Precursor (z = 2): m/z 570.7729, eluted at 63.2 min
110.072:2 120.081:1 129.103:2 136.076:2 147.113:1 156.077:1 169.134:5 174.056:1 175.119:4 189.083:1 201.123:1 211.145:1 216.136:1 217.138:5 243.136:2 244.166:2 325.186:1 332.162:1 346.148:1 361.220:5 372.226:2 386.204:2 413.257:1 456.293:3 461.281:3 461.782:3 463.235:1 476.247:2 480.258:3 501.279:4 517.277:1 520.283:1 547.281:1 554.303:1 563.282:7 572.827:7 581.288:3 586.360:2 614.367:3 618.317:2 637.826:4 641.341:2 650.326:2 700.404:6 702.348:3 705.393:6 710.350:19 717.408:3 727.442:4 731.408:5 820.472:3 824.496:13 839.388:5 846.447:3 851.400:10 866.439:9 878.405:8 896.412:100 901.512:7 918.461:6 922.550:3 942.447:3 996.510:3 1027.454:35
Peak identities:
m/z 896.412: y8
m/z 1027.454: y9
m/z 710.350: y6
m/z 878.405: y8-18
m/z 563.282: y5
m/z 217.138: a2
m/z 839.388: y7
m/z 361.220: y3
m/z 175.119: y1
m/z 476.247: y4
m/z 120.081: imm. F
Leading candidate: IMGEFSDSVR (prob. 99%)
Molecular formula: C48H77N13O17S; Calculated mass: 1139.5281 Da; Mass error: +2.7 ppm; Explained intensity: 53%; Backbone bonds with an ion: 8 of 9

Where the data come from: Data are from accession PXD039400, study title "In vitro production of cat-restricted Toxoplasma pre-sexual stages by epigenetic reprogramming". Species in the dataset: Homo sapiens and Toxoplasma gondii RH. Sample conditions: strain: RH AP2XII-1 mAID / AP2XI-2 mAID; material: infected human foreskin fibroblast cells; genotype: AP2XII-1 and AP2XI-2 conditional double knockdown (auxin-inducible degron); treatment: indole-3-acetic acid (AP2 depletion); time: 48 h; medium: DMEM with 10% fetal bovine serum. The digest was prepared with trypsin. Instrument | Q Exactive HF.